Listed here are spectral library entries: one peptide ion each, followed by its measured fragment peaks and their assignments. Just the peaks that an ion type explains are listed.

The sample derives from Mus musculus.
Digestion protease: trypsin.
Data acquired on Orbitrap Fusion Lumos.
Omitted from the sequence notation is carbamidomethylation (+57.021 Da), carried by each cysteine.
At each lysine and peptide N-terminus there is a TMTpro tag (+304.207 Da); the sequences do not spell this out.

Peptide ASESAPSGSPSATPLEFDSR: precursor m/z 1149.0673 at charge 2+
    m/z 175.120 (I=205) y1
    m/z 262.152 (I=999) y2
    m/z 376.254 (I=375) b1
    m/z 463.280 (I=166) b2
    m/z 524.249 (I=229) y4
    m/z 592.329 (I=303) b3
    m/z 679.354 (I=643) b4
    m/z 750.400 (I=553) b5
    m/z 863.424 (I=350) y7
    m/z 1219.606 (I=318) y11
    m/z 1547.750 (I=490) y15
Estimated probability: 99%

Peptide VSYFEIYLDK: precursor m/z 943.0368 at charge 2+
    m/z 120.081 (I=365) immonium F
    m/z 136.076 (I=263) immonium Y
    m/z 305.215 (I=476) whole tag
    m/z 376.291 (I=311) a1
    m/z 404.286 (I=673) b1
    m/z 451.324 (I=489) y1
    m/z 491.316 (I=525) b2
    m/z 801.462 (I=392) b4
    m/z 930.496 (I=999) b5
    m/z 1043.586 (I=377) b6
Estimated probability: 99%

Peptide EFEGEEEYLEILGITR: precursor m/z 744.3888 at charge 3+
    m/z 102.055 (I=647) immonium E
    m/z 120.082 (I=223) immonium F
    m/z 136.076 (I=999) immonium Y
    m/z 175.120 (I=376) y1
    m/z 276.165 (I=154) y2
    m/z 446.273 (I=435) y4
    m/z 559.356 (I=307) y5
    m/z 672.445 (I=203) y6
    m/z 710.377 (I=578) b3
    m/z 767.394 (I=358) b4
    m/z 801.481 (I=285) y7
    m/z 896.435 (I=469) b5
    m/z 914.564 (I=292) y8
    m/z 1025.468 (I=211) b6
    m/z 1154.529 (I=296) b7
Estimated probability: 99%